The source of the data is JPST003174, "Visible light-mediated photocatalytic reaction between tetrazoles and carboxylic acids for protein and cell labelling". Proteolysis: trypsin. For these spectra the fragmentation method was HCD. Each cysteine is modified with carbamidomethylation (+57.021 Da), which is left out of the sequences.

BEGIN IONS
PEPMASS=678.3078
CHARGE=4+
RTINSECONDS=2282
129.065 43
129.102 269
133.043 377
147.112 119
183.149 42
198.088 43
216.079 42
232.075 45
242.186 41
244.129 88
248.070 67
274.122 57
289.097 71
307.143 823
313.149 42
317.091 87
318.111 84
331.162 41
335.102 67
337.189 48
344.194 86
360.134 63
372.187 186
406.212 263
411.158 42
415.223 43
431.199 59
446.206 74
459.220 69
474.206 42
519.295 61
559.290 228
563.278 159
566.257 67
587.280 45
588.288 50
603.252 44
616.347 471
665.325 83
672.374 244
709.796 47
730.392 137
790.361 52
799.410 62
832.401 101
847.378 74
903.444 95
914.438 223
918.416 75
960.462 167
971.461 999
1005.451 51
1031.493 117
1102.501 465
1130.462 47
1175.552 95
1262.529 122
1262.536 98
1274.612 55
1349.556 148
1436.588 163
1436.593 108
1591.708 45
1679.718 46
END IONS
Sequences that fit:
* IKDAMICAGASGVSSCMGDS(-h2o)GGPLVCK, 0.85
Mods: dehydration on S20
Molecular formula: C109H184N32O38S5
Intensity explained: 79%
Backbone bonds with an ion: 22 of 26
Order not fixed by the main ion series: I1-K2, D3-M5, S11-G12
Ions assigned:
m/z 129.065: internal AG
m/z 129.102: y1-H2O+
m/z 133.043: Imm-C(cam)
m/z 147.112: y1+
m/z 232.075: internal CA
m/z 242.186: b2+
m/z 244.129: internal KD
m/z 248.070: internal SC
m/z 274.122: internal IC
m/z 289.097: internal CAG
m/z 307.143: y2+
m/z 317.091: internal SSC-H2O
m/z 318.111: internal DAM
m/z 331.162: internal SGVS
m/z 335.102: internal SSC
m/z 337.189: y6++
m/z 360.134: internal CAGA
m/z 406.212: y3+
m/z 446.206: internal KDAM
m/z 519.295: y4+
m/z 559.290: b5+
m/z 616.347: y5+
m/z 672.374: b6+
m/z 709.796: y14-H2O++
m/z 730.392: y7+
m/z 799.410: y8+
m/z 832.401: b7+
m/z 903.444: b8+
m/z 914.438: y9+
m/z 960.462: b9+
m/z 971.461: y10+
m/z 1031.493: b10+
m/z 1102.501: y11+
m/z 1175.552: b12+
m/z 1262.536: y12+
m/z 1274.612: b13+
m/z 1349.556: y13+
m/z 1436.593: y14+
m/z 1679.718: y17+